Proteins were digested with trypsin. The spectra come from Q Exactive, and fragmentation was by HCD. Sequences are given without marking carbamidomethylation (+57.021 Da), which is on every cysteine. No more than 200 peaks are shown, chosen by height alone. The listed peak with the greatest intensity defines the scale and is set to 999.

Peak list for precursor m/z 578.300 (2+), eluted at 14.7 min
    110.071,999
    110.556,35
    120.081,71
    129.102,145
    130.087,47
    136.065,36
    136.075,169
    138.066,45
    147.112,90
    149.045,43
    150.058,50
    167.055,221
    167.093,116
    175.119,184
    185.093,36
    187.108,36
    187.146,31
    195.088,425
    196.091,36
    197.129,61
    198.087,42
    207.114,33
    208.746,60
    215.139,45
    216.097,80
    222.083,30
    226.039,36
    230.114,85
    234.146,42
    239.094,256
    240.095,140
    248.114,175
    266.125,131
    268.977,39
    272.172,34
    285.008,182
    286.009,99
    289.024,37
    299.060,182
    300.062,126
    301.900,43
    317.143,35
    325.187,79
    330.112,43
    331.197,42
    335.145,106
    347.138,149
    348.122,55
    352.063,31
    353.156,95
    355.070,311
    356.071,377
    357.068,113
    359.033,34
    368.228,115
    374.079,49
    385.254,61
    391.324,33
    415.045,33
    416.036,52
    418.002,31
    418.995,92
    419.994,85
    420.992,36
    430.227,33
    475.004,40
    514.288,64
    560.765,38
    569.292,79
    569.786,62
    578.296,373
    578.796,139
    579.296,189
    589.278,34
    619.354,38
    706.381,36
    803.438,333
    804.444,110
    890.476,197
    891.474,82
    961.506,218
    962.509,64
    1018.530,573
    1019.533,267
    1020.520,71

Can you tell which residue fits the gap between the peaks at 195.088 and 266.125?
Here the gap is 71.037, a match for alanine (A) with its residue mass of 71.037.

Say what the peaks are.
imm H: 110.071
y10: 1018.530
b2: 195.088
precursor++: 578.296
y7: 803.438
y10 13C: 1019.533
y9: 961.506
y8: 890.476
precursor++ 13C2: 579.296
y1: 175.119
b3-H2O: 248.114
imm Y: 136.075
precursor++ 13C: 578.796
b3: 266.125
a2: 167.093
y3-NH3: 368.228
y7 13C: 804.444
b4-H2O: 335.145
b4: 353.156
y8 13C: 891.474
int. GAS: 216.097
precursor-H2O++: 569.292
y9 13C: 962.509
precursor-NH3++: 569.786
y3: 385.254
int. GAS-H2O: 198.087
y5: 619.354
int. SP: 185.093
y6: 706.381
b2 13C: 196.091

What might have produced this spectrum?
HGASPSYAPIR
Chance of being right: 99%
Not ruled out: -

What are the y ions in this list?
y1, y3, y5, y6, y7, y8, y9 and y10.

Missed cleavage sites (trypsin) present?
None present.

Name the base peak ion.
The ion at m/z 110.071 is imm H, corresponding to the immonium ion of histidine.